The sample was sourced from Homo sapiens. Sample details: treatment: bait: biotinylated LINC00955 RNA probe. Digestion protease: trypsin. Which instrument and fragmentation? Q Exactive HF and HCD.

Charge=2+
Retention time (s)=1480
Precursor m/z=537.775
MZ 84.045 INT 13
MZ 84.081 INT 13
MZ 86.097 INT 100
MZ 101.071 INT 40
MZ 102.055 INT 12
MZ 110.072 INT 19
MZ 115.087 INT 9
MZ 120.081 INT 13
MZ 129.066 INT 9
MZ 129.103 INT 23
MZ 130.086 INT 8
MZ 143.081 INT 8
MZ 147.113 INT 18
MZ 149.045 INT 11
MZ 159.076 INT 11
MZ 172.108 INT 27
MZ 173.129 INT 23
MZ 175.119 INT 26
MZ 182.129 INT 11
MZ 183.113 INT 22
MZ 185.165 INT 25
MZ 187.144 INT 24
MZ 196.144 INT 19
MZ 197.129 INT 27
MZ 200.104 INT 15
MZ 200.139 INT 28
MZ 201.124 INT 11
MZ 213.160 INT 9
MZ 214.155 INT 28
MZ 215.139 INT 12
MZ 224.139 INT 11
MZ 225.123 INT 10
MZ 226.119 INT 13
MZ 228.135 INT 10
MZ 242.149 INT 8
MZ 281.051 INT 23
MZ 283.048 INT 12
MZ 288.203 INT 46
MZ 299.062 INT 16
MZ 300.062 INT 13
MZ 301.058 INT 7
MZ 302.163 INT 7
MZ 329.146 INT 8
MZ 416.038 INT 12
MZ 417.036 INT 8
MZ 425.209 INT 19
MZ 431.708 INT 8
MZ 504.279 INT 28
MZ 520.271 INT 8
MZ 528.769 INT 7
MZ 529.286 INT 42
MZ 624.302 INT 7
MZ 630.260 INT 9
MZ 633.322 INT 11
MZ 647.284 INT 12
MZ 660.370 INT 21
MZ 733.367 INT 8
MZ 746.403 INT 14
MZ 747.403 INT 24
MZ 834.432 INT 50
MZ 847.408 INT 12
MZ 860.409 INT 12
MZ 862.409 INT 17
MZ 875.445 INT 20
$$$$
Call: [+57.0215]-AAELETDIR
Match confidence: 0.80
Measured neutral mass: 1073.535 Da
Fragment ions: 86.097: immonium L/I, 288.203: y2, 101.071: a1, 504.279: y4, 172.108: a2, 175.119: y1, 875.445: y7, 200.104: b2, 746.403: y6, 84.045: immonium E-H2O, 102.055: immonium E, 633.322: y5, 129.066: b1, 329.146: b3, 528.769: p-H2O++